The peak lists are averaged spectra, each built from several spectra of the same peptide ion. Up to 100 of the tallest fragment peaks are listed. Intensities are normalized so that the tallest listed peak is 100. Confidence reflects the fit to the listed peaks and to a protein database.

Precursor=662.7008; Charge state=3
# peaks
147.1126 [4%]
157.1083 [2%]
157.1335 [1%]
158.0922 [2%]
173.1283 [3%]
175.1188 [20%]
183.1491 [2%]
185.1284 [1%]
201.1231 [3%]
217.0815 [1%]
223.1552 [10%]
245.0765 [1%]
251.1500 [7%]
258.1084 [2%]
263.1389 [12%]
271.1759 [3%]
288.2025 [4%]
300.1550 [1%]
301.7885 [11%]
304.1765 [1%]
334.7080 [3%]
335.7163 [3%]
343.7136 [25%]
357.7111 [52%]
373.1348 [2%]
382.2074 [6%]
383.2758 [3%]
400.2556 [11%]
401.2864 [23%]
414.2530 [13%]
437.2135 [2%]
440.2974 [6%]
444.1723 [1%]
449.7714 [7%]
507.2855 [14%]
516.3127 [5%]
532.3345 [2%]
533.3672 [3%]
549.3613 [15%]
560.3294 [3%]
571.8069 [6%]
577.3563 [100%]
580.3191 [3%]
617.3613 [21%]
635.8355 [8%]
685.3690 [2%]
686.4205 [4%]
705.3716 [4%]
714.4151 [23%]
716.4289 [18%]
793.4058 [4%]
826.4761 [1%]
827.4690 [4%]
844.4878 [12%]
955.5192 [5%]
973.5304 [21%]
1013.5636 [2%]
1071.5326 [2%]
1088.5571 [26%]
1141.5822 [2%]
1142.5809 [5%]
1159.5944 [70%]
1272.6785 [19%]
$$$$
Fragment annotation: y1 +R (175.1188); y2 +L (288.2025); y3 +I (401.2864); y4 +D (516.3127); y5 +T (617.3613); y6 +V (716.4289); y7 +Q (844.4878); y8 +E (973.5304); y9 +D (1088.5571); y10 +A (1159.5944); y11 +I (1272.6785); y12²⁺ +H (705.3716); b3 +RLI (383.2758); b4 +G (440.2974); b5 +H (577.3563); b6 +H (714.4151); b6²⁺ (357.7111); b7²⁺ +I (414.2530); b8²⁺ +A (449.7714); b9 +D (1013.5636); b9²⁺ (507.2855); b10²⁺ +E (571.8069); b11²⁺ +Q (635.8355); b12²⁺ +V (685.3690); b14²⁺ +TD (793.4058); y1-H2O (157.1083); y1-NH3 (158.0922); y2-NH3 (271.1759); y7-H2O (826.4761); y8-H2O (955.5192); y9-NH3 (1071.5326); y10-H2O (1141.5822); b5-NH3 (560.3294); a5 (549.3613); a6 (686.4205); internal IA-CO (157.1335); internal VT-CO (173.1283); internal IA (185.1284); internal VT (201.1231); internal TD (217.0815); internal HI-CO (223.1552); internal DE (245.0765); internal HI (251.1500); internal EQ (258.1084); internal IAD (300.1550); internal DEQ (373.1348); internal HIAD (437.2135); internal ADEQ (444.1723)
Peptide call: RLIGHHIADEQVTDILR, 0.99
Modifications: none
Chemical formula: C86H144N28O26
Bonds covered: 14 of 16
Protein match: Phenylalanine--tRNA ligase beta subunit (pheT, P07395)

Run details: The material is from Escherichia coli. Method used for fragmentation: HCD.